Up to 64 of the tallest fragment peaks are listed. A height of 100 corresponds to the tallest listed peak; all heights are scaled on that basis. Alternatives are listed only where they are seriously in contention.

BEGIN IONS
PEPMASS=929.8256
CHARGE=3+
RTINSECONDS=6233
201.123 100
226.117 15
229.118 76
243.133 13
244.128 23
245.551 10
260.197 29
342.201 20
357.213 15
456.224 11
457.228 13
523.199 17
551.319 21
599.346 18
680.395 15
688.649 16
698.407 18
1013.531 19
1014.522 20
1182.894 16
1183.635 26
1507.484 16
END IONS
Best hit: DILDKIELIGNENHGLYLADQYIK
Match confidence: probable, 90%
PTMs: none | Chemical formula: C126H199N31O40 | Monoisotopic mass: 2786.4491 Da | Matched intensity: 77% | Cleavages seen: 8 of 23 | Measured neutral mass: 2786.455 Da | Residues whose order the peaks leave open: D1-I2, K5-I6, E7-H14, G15-L16, Y17-D20, Q21-Y22, I23-K24
Identified fragments: 201.123 a2+; 229.118 b2+; 243.133 internal IE; 244.128 internal DK; 260.197 y2+; 342.201 b3+; 357.213 internal LDK; 457.228 b4+; 551.319 y4+; 680.395 b6-H2O+; 698.407 b6+; 1013.531 y8+; 1014.522 y8+ 13C; 1183.635 y10+

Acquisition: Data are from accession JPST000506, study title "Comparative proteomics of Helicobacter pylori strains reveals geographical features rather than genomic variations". Recorded for this sample: organism: Helicobacter pylori. The proteins underwent trypsin digestion.